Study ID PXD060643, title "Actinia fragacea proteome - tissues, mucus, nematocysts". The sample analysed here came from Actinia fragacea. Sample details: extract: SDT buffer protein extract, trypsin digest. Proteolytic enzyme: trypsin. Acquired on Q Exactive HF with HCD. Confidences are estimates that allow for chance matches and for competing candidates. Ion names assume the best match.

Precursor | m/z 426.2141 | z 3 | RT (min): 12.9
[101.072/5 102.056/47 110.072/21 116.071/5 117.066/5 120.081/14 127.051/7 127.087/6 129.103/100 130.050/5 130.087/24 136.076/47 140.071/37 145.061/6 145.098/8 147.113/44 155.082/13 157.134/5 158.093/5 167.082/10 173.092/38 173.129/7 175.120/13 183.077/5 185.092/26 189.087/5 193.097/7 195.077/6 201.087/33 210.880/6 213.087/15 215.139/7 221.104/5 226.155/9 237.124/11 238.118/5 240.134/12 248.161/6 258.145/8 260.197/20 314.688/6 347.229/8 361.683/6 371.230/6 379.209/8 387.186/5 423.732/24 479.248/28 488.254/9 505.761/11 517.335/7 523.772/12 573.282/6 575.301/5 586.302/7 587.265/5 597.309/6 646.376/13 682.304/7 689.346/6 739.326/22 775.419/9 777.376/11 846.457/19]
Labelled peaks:
| m/z | ion |
|---|---|
| 102.056 | a1 |
| 129.103 | y1-H2O |
| 130.087 | y1-NH3 |
| 147.113 | y1 |
| 213.087 | b2-H2O |
| 260.197 | y2 |
| 314.688 | y5-H2O++ |
| 371.230 | y3-H2O |
| 379.209 | y6-H2O++ |
| 387.186 | internal EEK |
| 423.732 | y7++ |
| 479.248 | y8-H2O++ |
| 488.254 | y8++ |
| 517.335 | y4 |
| 523.772 | y9++ |
| 646.376 | y5 |
| 775.419 | y6 |
| 846.457 | y7 |
Leading candidate: ETAEAEEKELK - 99%
PTMs: none
Chemical formula: C53H89N13O23
Calculated monoisotopic mass: 1275.6194 Da
Mass error: +0.8 ppm
Cleavages seen: 8 of 10
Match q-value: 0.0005
Observed mass: 1275.620 Da
Order taken from the database: E1-T2, K8-E9